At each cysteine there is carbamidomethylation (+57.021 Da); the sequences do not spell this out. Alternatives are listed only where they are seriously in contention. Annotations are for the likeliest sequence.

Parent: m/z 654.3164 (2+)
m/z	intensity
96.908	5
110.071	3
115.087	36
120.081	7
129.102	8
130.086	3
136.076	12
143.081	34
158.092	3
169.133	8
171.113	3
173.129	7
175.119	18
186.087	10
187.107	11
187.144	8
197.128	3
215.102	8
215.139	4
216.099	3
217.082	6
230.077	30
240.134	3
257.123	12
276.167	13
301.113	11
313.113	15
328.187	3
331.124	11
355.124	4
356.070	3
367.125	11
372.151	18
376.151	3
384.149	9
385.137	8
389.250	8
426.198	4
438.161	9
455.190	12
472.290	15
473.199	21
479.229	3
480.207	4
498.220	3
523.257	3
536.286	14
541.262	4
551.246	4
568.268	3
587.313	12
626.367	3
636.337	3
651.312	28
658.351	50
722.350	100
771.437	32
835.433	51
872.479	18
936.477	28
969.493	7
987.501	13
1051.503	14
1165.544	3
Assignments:
115.087,a2
143.081,b2
158.092,y1-NH3
175.119,y1
186.087,int AN
187.144,int TI-CO
197.128,int TI-H2O
215.139,int TI
217.082,int DT
230.077,int ND
257.123,b3
276.167,y2
301.113,int AND
313.113,int NDT-H2O
331.124,int NDT
355.124,b4-NH3
372.151,b4
376.151,int DM[Oxidation]L
389.250,y3
455.190,b5-H2O
472.290,y4-CH4SO
473.199,b5
536.286,y4
568.268,b6-H2O
587.313,y5-CH4SO
651.312,y5
658.351,y6-CH4SO
722.350,y6
771.437,y7-CH4SO
835.433,y7
872.479,y8-CH4SO
936.477,y8
1051.503,y9
1165.544,y10
Best candidate: AANDTIADM[Oxidation]LTR - 0.99
Formula: C52H90N16O21S | Monoisotopic mass: 1306.6187 Da | Precursor error: -0.4 ppm

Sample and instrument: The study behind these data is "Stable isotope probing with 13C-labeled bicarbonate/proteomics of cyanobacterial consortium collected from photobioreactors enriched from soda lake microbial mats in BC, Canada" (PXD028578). Recorded for this sample: organism: cyanobacterial consortium (Candidatus Phormidium alkaliphilum with heterotrophic bacteria); material: cell pellet; treatment: 13C-bicarbonate (2% 13C); setting: stirred photobioreactor, 16:8 h light:dark. Protease used: trypsin. Note that the data were acquired on Q Exactive with HCD fragmentation.